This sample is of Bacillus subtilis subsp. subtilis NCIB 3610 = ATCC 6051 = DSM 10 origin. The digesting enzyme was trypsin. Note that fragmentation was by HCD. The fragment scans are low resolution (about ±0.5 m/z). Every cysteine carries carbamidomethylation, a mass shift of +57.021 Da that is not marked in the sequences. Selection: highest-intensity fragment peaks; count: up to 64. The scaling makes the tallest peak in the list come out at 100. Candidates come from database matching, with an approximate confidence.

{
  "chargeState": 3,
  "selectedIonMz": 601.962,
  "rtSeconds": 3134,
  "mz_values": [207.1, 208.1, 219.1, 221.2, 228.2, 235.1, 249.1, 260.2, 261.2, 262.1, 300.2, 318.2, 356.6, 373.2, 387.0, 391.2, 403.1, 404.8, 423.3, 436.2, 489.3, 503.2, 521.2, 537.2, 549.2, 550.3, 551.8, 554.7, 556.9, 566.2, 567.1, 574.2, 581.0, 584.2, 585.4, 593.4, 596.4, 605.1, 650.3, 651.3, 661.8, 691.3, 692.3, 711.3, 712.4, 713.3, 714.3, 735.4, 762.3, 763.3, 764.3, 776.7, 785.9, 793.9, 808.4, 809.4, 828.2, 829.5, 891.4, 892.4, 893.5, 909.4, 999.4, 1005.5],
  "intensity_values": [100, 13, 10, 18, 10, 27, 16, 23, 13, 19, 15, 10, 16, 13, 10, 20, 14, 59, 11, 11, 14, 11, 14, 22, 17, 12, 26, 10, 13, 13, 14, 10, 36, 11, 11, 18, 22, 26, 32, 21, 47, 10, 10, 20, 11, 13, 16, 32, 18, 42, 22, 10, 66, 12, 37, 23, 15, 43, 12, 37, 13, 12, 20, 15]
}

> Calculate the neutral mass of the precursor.
The calculation (m/z − 1.00728) × 3 returns 1802.864 Da.

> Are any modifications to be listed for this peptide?
Yep: oxidation on M1.

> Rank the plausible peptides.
{"M[+15.9949]AGDKFDMEILNYIK": "probable, 85%", "MAGDKFDM[+15.9949]EILNYIK": "unlikely, 10%"}

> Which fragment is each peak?
219.1  b2
260.2  y2 or b5²⁺
391.2  b7²⁺ or b4
423.3  y3
521.2  b9²⁺
537.2  y4
650.3  y5
691.3  b12²⁺
763.3  y6
764.3  y6+i
829.5  b14²⁺
892.4  y7
893.5  y7+i

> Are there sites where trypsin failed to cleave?
Uncut after K5; total 1.

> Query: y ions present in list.
y3, y4, y5, y6 and y7.